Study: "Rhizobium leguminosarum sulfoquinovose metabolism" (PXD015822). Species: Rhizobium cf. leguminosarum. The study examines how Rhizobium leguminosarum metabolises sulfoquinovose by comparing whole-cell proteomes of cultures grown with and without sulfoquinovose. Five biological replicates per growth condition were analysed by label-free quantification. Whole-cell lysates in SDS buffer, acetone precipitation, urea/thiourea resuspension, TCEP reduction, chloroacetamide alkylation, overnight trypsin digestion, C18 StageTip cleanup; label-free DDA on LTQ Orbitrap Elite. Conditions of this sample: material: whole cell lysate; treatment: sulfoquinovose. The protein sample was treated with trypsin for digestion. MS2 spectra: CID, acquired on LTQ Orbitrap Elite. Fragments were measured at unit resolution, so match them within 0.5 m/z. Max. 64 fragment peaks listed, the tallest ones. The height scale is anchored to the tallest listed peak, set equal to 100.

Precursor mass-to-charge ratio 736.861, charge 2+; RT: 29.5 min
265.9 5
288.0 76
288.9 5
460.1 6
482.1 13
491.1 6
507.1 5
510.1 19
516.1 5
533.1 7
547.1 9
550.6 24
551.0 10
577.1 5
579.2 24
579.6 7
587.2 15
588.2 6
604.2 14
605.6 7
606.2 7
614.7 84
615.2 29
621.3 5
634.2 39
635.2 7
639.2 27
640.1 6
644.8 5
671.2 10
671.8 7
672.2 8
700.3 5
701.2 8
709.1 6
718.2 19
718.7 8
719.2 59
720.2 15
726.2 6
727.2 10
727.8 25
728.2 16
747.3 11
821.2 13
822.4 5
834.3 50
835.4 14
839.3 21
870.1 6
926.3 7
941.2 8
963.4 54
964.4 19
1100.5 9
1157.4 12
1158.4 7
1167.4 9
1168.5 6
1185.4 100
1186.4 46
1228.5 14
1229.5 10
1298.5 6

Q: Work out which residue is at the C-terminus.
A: Arginine, i.e. R.

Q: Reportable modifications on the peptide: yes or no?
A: No reportable modification.

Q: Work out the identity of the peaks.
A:
460.1	y4+
547.1	y5+
634.2	y6+
747.3	y7+
834.3	y8+
963.4	y9+
1100.5	y10+
550.6	y10++
1157.4	y11+
579.2	y11++
1228.5	y12+
614.7	y12++
671.2	y13++
510.1	b5+
639.2	b6+
726.2	b7+
839.3	b8+
926.3	b9+
507.1	b10++
1185.4	b12+
1298.5	b13+
605.6	y12-H2O++
621.3	b6-H2O+
821.2	b8-H2O+
1167.4	b12-H2O+
288.0	a3+ or y2+
482.1	a5+ or y9++
727.8	parent-H2O++
635.2	y6+ isotope
640.1	b6+ isotope
822.4	b8-H2O+ isotope
835.4	y8+ isotope
964.4	y9+ isotope
1158.4	y11+ isotope
1168.5	b12-H2O+ isotope
1186.4	b12+ isotope
1229.5	y12+ isotope

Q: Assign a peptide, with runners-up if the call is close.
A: MIAGHESISSGDIR (0.99)

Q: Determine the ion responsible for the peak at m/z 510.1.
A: At m/z 510.1 the ion is b5+, which denotes the first 5 residues (MIAGH), charge 1+.